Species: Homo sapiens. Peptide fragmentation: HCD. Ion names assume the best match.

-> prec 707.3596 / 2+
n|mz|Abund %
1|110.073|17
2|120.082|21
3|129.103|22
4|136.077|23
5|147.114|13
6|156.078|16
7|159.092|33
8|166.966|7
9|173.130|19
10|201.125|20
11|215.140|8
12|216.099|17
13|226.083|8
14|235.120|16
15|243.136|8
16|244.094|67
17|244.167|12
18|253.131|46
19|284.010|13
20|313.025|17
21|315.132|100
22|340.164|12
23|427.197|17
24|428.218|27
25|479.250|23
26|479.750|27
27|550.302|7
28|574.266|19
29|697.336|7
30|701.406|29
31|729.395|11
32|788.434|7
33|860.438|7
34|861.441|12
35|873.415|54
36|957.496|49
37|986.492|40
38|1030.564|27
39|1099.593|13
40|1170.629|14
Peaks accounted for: 156.078 (y1 +H), 253.131 (y2 +P), 340.164 (y3 +S), 427.197 (y4 +S), 574.266 (y5 +F), 873.415 (y8 +GEL), 986.492 (y9 +L), 1099.593 (y10 +L), 550.302 (y10(2+)), 1170.629 (y11 +A), 244.094 (b2 +NE), 315.132 (b3 +A), 428.218 (b4 +L), 235.120 (y2-H2O), 226.083 (b2-H2O), 216.099 (a2), 215.140 (int EL-CO), 243.136 (int EL), 110.073 (imm. H), 120.082 (imm. F)
Sequence: NEALLGELFSSPH
Conf.: 0.99
Alternatives: none
Molecular formula: C63H96N16O21
Theoretical neutral mass: 1412.6936 Da
Precursor mass error: +7.8 ppm
Explained intensity: 58%
Backbone bonds with an ion: 9 of 12
Source protein: HAUS augmin-like complex subunit 7 (HAUS7, Q99871)
Location: 161-173
Species: Homo sapiens
Precursor neutral mass: 1412.705 Da